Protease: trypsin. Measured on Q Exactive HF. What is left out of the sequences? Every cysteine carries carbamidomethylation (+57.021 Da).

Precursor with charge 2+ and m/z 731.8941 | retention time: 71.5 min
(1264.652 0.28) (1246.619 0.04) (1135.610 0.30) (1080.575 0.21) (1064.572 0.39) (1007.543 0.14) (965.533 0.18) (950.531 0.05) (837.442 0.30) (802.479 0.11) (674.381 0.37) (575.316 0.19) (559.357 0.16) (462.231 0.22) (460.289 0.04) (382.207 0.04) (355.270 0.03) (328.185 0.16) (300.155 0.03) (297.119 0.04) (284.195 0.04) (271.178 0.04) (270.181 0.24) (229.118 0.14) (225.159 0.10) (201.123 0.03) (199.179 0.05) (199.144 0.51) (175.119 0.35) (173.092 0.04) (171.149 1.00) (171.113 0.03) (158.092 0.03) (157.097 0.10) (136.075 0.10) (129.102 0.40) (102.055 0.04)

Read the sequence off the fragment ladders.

With a charge of 2+, the precursor at m/z 731.8941 amounts to 1461.774 Da as a neutral molecule.

Beginning at water plus a proton (19.018), read the y ions from the C-terminus:
y1 175.119: +156.101 = R
y 462.231: +287.112 = a mass that would fit T + W
y 575.316: +113.085 = L/I
y 674.381: +99.065 = V
y 837.442: +163.061 = Y
y 950.531: +113.089 = L/I
y 1007.543: +57.012 = G
y 1064.572: +57.029 = G
y 1135.610: +71.038 = A
y 1264.652: +129.042 = E
From the last y ion up to MH+: 198.13 = a gap consistent with V + V

Start at 1.007 (a proton) and follow the b series from the N-terminus:
b2 199.144: +198.137 = a gap consistent with V + V
b3 328.185: +129.041 = E

So far the sequence reads [gap 198.137]EAGGLYVL[gap 287.112]R, with masses in place of the unread parts. L is written for L/I.

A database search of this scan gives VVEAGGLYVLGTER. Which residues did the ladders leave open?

198.137 Da is VV, whose residues add up to 198.137.
287.112 Da is GTE, whose residues add up to 287.112.
Its calculated mass is 1461.783 Da, and the precursor gives 1461.774.

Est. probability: 90%
Peak assignments:
102.055 immonium E
136.075 immonium Y
158.092 y(1)-NH3+
171.113 int GL
171.149 a(2)+
175.119 y(1)+
199.144 b(2)+
201.123 int VE-CO
229.118 int VE
300.155 int VEA
328.185 b(3)+
462.231 y(4)+
575.316 y(5)+
674.381 y(6)+
837.442 y(7)+
950.531 y(8)+
1007.543 y(9)+
1064.572 y(10)+
1135.610 y(11)+
1264.652 y(12)+
Likely interfering peptide: VGLIDYKDVATLR [z=2] - b(2)+ 157.097, b(3)+ 270.181, y(4)+ 460.289, y(5)+ 559.357, y(7)+ 802.479